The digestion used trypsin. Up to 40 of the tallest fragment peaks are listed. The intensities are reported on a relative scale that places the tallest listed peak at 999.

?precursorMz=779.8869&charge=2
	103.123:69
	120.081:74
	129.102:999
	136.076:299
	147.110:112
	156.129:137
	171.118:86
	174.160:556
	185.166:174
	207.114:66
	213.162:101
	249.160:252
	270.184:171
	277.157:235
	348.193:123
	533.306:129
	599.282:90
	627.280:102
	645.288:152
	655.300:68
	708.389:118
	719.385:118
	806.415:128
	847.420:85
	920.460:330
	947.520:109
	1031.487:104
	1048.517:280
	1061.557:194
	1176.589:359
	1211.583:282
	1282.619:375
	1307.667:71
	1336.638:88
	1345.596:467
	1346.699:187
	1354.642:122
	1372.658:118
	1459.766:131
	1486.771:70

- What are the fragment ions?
  533.31: y5, 719.39: y6 +W, 806.42: y7 +S, 920.46: y8 +N, 1048.52: y9 +Q, 1211.58: y10 +Y, 1282.62: y11 +A, 277.16: b2 +IY, 348.19: b3 +A, 1031.49: y9-NH3, 249.16: a2, 136.08: Y immonium

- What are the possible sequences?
  IYAYQNSWGLSTR
Estimated confidence: confident, 99%
Could also be: none

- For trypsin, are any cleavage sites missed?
  No.

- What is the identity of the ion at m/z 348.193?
  The ion observed at m/z 348.193 is b3. It represents the first 3 residues (IYA), charge 1+.

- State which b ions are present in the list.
  b2 and b3.